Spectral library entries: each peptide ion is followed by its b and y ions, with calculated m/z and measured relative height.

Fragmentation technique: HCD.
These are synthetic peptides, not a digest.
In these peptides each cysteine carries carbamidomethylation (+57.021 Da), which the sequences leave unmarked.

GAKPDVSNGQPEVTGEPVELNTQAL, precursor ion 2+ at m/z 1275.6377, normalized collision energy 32
129.066(0.02) [b_2] 132.102(0.08) [y_1] 331.198(0.12) [y_3] 432.245(0.11) [y_4] 469.241(0.08) [b_5] 546.288(0.08) [y_5] 568.309(0.26) [b_6] 655.341(0.13) [b_7]
659.372(0.08) [y_6] 769.384(0.13) [b_8] 826.405(0.31) [b_9] 832.400(0.04) [b_17 2+] 954.464(1.00) [b_10] 984.536(0.28) [y_9] 1051.517(0.14) [b_11] 1060.019(0.03) [b_21 2+]
1180.559(0.20) [b_12] 1279.628(0.35) [b_13] 1380.675(0.15) [b_14] 1437.697(0.06) [b_15] 1566.740(0.54) [b_16] 1596.812(0.10) [y_15] 1762.861(0.07) [b_18] 1891.903(0.06) [b_19]

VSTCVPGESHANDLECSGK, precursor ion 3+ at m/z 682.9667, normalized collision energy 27
147.113(0.01) [y_1] 187.108(0.04) [b_2] 204.134(0.01) [y_2] 288.155(0.01) [b_3] 291.166(0.01) [y_3] 448.186(0.04) [b_4] 451.197(0.01) [y_4] 527.735(0.01) [b_10 2+]
547.254(0.02) [b_5] 580.240(0.01) [y_5] 609.264(0.04) [y_11 2+] 693.324(0.03) [y_6] 702.296(0.02) [y_13 2+] 750.823(1.00) [y_14 2+] 800.357(0.18) [y_15 2+] 808.351(0.02) [y_7]
880.372(0.09) [y_16 2+] 930.896(0.09) [y_17 2+] 974.412(0.09) [y_18 2+] 993.431(0.02) [y_9] 1130.490(0.01) [y_10] 1217.521(0.01) [y_11] 1500.638(0.03) [y_14]

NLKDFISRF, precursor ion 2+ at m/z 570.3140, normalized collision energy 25
166.086(0.04) [y_1] 228.134(0.25) [b_2] 322.187(0.03) [y_2] 356.229(0.05) [b_3] 409.219(0.14) [y_3] 456.751(0.83) [y_7 2+] 471.256(0.17) [b_4] 487.775(0.20) [b_8 2+]
513.293(0.24) [y_8 2+] 522.303(0.13) [y_4] 618.325(0.05) [b_5] 669.372(0.32) [y_5] 731.409(0.04) [b_6] 784.399(1.00) [y_6] 818.441(0.02) [b_7] 912.494(0.64) [y_7]

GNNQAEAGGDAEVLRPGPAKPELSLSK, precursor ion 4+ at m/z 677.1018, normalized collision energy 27
147.113(0.02) [y_1] 172.072(0.12) [b_2] 234.145(0.04) [y_2] 286.115(0.09) [b_3] 387.224(0.09) [y_7 2+] 414.173(0.10) [b_4] 451.271(0.07) [y_8 2+] 485.210(0.09) [b_5]
574.337(0.02) [y_16 3+] 598.016(0.08) [y_17 3+] 612.353(0.09) [y_12 2+] 614.253(0.02) [b_6] 636.358(0.05) [y_18 3+] 655.365(0.20) [y_19 3+] 674.372(0.86) [y_20 3+] 685.290(0.03) [b_7]
690.404(0.10) [y_13 2+] 698.051(1.00) [y_21 3+] 741.066(0.56) [y_22 3+] 746.946(0.18) [y_14 2+] 764.745(0.70) [y_23 3+] 773.440(0.18) [y_7] 796.480(0.22) [y_15 2+] 807.431(0.10) [y_24 3+]
845.445(0.05) [y_25 3+] 861.001(0.23) [y_16 2+] 896.520(0.23) [y_17 2+] 954.033(0.08) [y_18 2+] 982.544(0.12) [y_19 2+] 1011.055(0.31) [y_20 2+] 1046.573(0.28) [y_21 2+] 1111.095(0.04) [y_22 2+]
1146.613(0.02) [y_23 2+] 1223.699(0.03) [y_12]

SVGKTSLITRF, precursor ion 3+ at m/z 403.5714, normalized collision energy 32
166.086(0.15) [y_1] 187.108(0.19) [b_2] 322.187(0.07) [y_2] 372.224(0.04) [b_4] 423.235(0.84) [y_3] 473.272(0.04) [b_5] 483.293(0.05) [y_8 2+] 511.803(0.06) [y_9 2+]
536.319(0.83) [y_4] 560.304(0.09) [b_6] 649.403(0.29) [y_5] 673.388(0.07) [b_7] 736.435(0.61) [y_6] 837.483(1.00) [y_7]

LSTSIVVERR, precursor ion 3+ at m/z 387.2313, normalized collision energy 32
166.114(0.03) [y_2 2+] 175.119(0.23) [y_1] 201.123(0.10) [b_2] 280.169(0.03) [y_4 2+] 329.703(0.05) [y_5 2+] 331.220(0.13) [y_2] 386.245(0.07) [y_6 2+] 429.761(0.15) [y_7 2+]
460.263(0.03) [y_3] 480.285(0.44) [y_8 2+] 502.287(0.02) [b_5] 523.801(1.00) [y_9 2+] 559.331(0.05) [y_4] 658.399(0.04) [y_5]